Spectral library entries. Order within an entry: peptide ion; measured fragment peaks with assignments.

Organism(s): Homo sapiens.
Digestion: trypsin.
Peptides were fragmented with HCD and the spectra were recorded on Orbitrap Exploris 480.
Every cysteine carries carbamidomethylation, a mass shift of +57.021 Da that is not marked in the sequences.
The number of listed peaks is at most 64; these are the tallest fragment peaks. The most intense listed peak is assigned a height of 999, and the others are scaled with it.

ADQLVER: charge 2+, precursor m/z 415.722
(110.072 : 115)
(119.081 : 30)
(122.837 : 21)
(129.102 : 93)
(130.086 : 28)
(136.076 : 49)
(141.066 : 56)
(143.118 : 38)
(147.113 : 55)
(157.134 : 143)
(158.092 : 39) "y1-NH3"
(159.076 : 44) "a2"
(171.113 : 27)
(175.119 : 203) "y1"
(183.114 : 42)
(185.127 : 20)
(187.071 : 77) "b2"
(193.097 : 27)
(199.108 : 22)
(199.180 : 38)
(204.133 : 26)
(227.103 : 33)
(228.053 : 19)
(229.123 : 23)
(242.149 : 31)
(244.166 : 89)
(262.143 : 22)
(288.205 : 48)
(291.166 : 35)
(302.682 : 39)
(304.162 : 68) "y2"
(313.639 : 20)
(313.685 : 77) "y5-H2O++"
(326.966 : 138)
(340.150 : 32)
(344.919 : 28)
(344.931 : 15)
(344.976 : 999)
(355.069 : 34)
(359.188 : 47)
(383.676 : 27)
(399.005 : 22)
(399.230 : 34)
(400.013 : 22)
(403.230 : 128) "y3"
(507.770 : 26)
(516.318 : 131) "y4"
(568.316 : 34)
(604.351 : 91)
(627.344 : 75) "y5-NH3"
(628.339 : 28)
(644.370 : 90) "y5"
(646.340 : 116)
(759.411 : 49)
Match probability: 0.99

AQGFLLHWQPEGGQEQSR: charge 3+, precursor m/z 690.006
(110.071 : 126) "Imm-H"
(120.080 : 56) "Imm-F"
(130.065 : 70)
(155.080 : 46)
(159.092 : 64) "Imm-W"
(166.049 : 94)
(172.107 : 42) "a2"
(175.119 : 65) "y1"
(183.076 : 351) "b2-NH3"
(199.108 : 79) "int(PE-CO)"
(200.103 : 430) "b2"
(227.103 : 74) "int(PE)"
(251.148 : 51) "int(LH)"
(257.124 : 115) "b3"
(262.149 : 45) "y2"
(318.182 : 95) "int(GFL)"
(324.146 : 64) "int(HW)"
(390.207 : 39) "y3"
(452.197 : 52)
(485.215 : 36)
(494.228 : 289) "y9++"
(501.275 : 64)
(503.257 : 62)
(504.273 : 71)
(519.243 : 52)
(540.329 : 59)
(549.244 : 38) "y10-H2O++"
(568.324 : 144)
(569.319 : 36)
(660.644 : 44)
(678.354 : 42)
(679.349 : 53)
(704.338 : 58) "y6"
(719.826 : 225) "y12++"
(726.404 : 43)
(754.402 : 148)
(761.354 : 420) "y7"
(767.402 : 38)
(771.432 : 63)
(776.362 : 76) "y13++"
(832.912 : 58) "y14++"
(833.405 : 81)
(854.454 : 38)
(882.461 : 236)
(890.398 : 141) "y8"
(891.389 : 45)
(906.442 : 62) "y15++"
(906.961 : 61)
(926.455 : 90)
(926.940 : 63)
(934.957 : 571) "y16++"
(953.484 : 43)
(969.423 : 42)
(987.449 : 999) "y9"
(990.477 : 97) "y17-NH3++"
(991.445 : 36)
(993.472 : 56)
(1001.527 : 36)
(1081.557 : 104) "b9"
(1082.574 : 57)
(1098.478 : 75) "y10-NH3"
(1115.505 : 242) "y10"
(1301.588 : 278) "y11"
(1438.648 : 64) "y12"
Match probability: 0.99